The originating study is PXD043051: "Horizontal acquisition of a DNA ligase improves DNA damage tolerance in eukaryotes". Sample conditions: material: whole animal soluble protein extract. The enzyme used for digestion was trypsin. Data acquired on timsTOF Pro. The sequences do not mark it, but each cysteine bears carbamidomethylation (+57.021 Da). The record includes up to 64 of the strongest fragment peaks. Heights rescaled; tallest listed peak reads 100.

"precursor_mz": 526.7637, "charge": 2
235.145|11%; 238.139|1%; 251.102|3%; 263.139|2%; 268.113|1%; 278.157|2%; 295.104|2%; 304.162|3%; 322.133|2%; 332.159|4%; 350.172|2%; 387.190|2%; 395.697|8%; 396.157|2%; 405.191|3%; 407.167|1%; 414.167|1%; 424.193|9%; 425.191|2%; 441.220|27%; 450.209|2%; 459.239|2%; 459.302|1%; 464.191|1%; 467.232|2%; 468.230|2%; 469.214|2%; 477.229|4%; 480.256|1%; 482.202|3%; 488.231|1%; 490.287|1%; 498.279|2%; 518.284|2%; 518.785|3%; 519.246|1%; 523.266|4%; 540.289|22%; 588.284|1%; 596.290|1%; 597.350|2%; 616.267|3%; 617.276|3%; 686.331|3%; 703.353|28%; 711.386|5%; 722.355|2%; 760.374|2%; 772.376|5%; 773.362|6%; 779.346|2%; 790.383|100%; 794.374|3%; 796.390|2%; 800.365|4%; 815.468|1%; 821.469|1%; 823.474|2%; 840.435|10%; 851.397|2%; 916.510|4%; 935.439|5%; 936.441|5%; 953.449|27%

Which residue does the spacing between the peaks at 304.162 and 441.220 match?
Delta = 137.058; match: histidine (H) (residue mass 137.059).

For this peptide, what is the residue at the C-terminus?
Arginine, written R.

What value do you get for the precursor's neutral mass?
The value is 1051.513 Da, the product of (m/z − 1.00728) and 2.

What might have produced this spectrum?
1) VYSYVHER (99%)

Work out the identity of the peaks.
y6 790.383; y5 703.353; y3 441.220; y7 953.449; y4 540.289; a2 235.145; y3-NH3 424.193; y6(2+) 395.697; y6-NH3 773.362; y7-H2O M+1 936.441; y6-H2O 772.376; y7-H2O 935.439; b3-H2O 332.159; y7(2+) 477.229; y4-NH3 523.266; y5-NH3 686.331; int. YS 251.102; y2 304.162; b2 263.139; b3 350.172; int. YSY-H2O 396.157; int. YSY 414.167

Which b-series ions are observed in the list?
b2 and b3.